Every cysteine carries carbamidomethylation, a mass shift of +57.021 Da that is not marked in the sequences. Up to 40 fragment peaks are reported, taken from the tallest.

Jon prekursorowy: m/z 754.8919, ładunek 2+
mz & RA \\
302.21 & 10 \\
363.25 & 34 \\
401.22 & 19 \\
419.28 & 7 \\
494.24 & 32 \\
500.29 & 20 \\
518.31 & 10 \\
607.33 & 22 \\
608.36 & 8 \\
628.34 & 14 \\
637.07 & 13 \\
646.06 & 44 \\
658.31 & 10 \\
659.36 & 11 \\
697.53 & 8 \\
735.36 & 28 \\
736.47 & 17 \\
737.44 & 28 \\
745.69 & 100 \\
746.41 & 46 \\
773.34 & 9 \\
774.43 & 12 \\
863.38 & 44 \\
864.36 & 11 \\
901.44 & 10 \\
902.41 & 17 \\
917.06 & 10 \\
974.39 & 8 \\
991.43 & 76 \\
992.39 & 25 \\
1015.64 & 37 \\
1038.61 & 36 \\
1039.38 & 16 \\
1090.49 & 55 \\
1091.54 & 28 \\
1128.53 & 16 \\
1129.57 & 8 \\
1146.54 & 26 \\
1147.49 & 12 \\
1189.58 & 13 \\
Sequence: FATVVQQQLMSEK - 99%
Calculated mass: 1507.7705 Da; Precursor mass error: -0.8 ppm; Measured neutral mass: 1507.769 Da; Order not fixed by the main ion series: F1-A2, S11-K13
Peak assignments: 745.69 [precursor-H2O++]; 991.43 [y8+]; 1090.49 [y9+]; 863.38 [y7+]; 646.06 [y11++]; 1015.64 [b9+]; 363.25 [y3+]; 494.24 [y4+]; 735.36 [y6+]; 1091.54 [y9+ isotope]; 1146.54 [b10+]; 992.39 [y8+ isotope]; 607.33 [y5+]; 500.29 [b5-H2O+]; 401.22 [b4-H2O+]; 736.47 [y6+ isotope]; 902.41 [b8+]; 1128.53 [b10-H2O+]; 628.34 [b6-H2O+]; 1189.58 [y10+]; 1147.49 [b10+ isotope]; 774.43 [b7+]; 864.36 [y7+ isotope]; 518.31 [b5+]; 302.21 [b3-H2O+]; 974.39 [y8-NH3+]; 608.36 [y5+ isotope]; 419.28 [b4+]

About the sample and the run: organism=Magallana gigas. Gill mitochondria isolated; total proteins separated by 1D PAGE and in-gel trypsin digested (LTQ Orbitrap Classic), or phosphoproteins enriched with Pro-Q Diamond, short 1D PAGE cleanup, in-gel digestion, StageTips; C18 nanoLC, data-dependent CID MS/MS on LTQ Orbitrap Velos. Recorded for this sample: material: gill mitochondria; extract: phosphoprotein-enriched mitochondrial proteins. Proteins were digested with trypsin. Fragments were measured at unit resolution, so match them within 0.5 m/z.